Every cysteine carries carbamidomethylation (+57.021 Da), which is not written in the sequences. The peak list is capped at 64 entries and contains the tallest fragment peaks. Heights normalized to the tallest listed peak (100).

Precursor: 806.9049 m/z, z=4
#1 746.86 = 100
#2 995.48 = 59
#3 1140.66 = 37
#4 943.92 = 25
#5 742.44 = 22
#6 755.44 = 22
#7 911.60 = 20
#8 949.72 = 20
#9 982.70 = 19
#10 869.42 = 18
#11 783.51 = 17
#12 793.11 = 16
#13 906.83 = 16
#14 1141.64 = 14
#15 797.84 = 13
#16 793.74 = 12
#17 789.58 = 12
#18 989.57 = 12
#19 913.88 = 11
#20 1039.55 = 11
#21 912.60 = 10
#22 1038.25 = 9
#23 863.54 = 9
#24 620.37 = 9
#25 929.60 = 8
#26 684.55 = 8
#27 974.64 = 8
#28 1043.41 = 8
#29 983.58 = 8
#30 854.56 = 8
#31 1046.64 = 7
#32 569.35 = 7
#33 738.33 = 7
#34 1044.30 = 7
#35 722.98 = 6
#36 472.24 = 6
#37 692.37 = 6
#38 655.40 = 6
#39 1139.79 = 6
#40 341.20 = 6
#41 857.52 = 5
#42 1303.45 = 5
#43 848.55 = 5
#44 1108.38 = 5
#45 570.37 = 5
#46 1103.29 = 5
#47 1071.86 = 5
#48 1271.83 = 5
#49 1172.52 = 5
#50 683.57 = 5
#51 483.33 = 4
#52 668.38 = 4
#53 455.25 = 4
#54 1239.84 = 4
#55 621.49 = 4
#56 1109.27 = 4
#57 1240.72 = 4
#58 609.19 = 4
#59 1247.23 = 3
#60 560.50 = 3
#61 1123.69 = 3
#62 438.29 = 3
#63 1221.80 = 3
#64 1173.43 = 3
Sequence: LQHQLIDATLQHTDNEVEEQVYHLNAR(+10.01)
Match probability: 0.99
Runners-up: none
Modified residues: a heavy SILAC label on R27
Chemical formula: C132[13C]6H216N38[15N]4O47
Calculated mass: 3223.5886 Da
Precursor mass error: +0.6 ppm
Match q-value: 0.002
Source protein: Dynamin N-terminal domain-containing protein (NWMN_1351, A0A0H3KGG7)
Residues: 919-945
Protein's organism: Staphylococcus aureus
Measured neutral mass: 3223.590 Da
Order not shown by the fragments: L1-Q2, L5-D7, A8-T9, D14-E16, V17-E18, E19-V21, Y22-H23, L24-R27
Assignments: y4 483.33 | y5 or b5 620.37 | y11^2+ 684.55 | y6 783.51 | y20^3+ 793.11 | b7 848.55 | y14^2+ 863.54 | y22^3+ or b22^3+ 869.42 | y23^3+ 906.83 | y15^2+ 913.88 | b16^2+ 929.60 | y24^3+ 949.72 | y16^2+ 982.70 | y25^3+ 995.48 | y26^3+ or y17-NH3^2+ 1038.25 | y17^2+ 1046.64 | y18^2+ 1103.29 | y9 1139.79 | b21^2+ 1221.80

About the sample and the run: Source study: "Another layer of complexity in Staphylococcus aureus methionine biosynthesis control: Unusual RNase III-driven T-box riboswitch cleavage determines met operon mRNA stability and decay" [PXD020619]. The sample under study is from Staphylococcus aureus subsp. aureus str. Newman. The study examines how a T-box riboswitch and RNase III/RNase J-mediated RNA decay control the methionine biosynthesis operon metICFE-mdh in Staphylococcus aureus. For proteomics, bacteria grown in chemically defined medium without methionine were given methionine and sampled over time, both for label-free protein quantification and for protein half-life determination by a SILAC-style heavy/light arginine and lysine medium switch. Experimental condition: strain: Newman; material: cells; medium: chemically defined medium without methionine; treatment: methionine addition after methionine deprivation; dose: 10 mM methionine. The protease here was trypsin. Fragment m/z values are accurate only to about 0.5.